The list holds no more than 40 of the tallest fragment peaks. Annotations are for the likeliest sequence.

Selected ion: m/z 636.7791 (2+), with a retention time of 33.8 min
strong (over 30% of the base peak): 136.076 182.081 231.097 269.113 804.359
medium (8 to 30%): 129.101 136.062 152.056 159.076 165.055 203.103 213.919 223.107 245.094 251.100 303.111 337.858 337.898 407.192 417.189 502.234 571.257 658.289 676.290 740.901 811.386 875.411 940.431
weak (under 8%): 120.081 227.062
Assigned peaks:
182.081  y1
269.113  y2
245.094  b2
502.234  b5
676.290  b7
804.359  b8
251.100  y2-H2O
571.257  b6-H2O
658.289  b7-H2O
940.431  b10-CH4SO
159.076  TG internal
136.076  immonium Y
Suggested sequence: M(ox)PTGVSSQAESY, 99%
PTMs: oxidation on M1 | Protein match: Proto-oncogene c-Rel (REL, Q04864) | Residues whose order the peaks leave open: M1-P2, T3-V5, A9-E10

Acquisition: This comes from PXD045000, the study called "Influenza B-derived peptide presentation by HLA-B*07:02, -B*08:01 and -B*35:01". The biological material was derived from Homo sapiens. The study identifies influenza B virus peptides presented by HLA-B*07:02, -B*08:01 and -B*35:01, using C1R B-lymphoblastoid cells transfected with each allele, infected with influenza B or left uninfected, and profiling HLA class I immunopeptidomes. This deposit holds the uninfected C1R.B*07:02 and C1R.B*35:01 samples, each split into 9 peptide fraction pools. The sample: strain: C1R.B*35:01; material: B-lymphoblastoid cells; genotype: transfected with HLA-B*35:01; treatment: uninfected; extract: HLA class I peptides immunopurified with W6/32 antibody; fraction: pool 1. Digestion: none; peptides measured without protease treatment. The measurements were made on Q Exactive.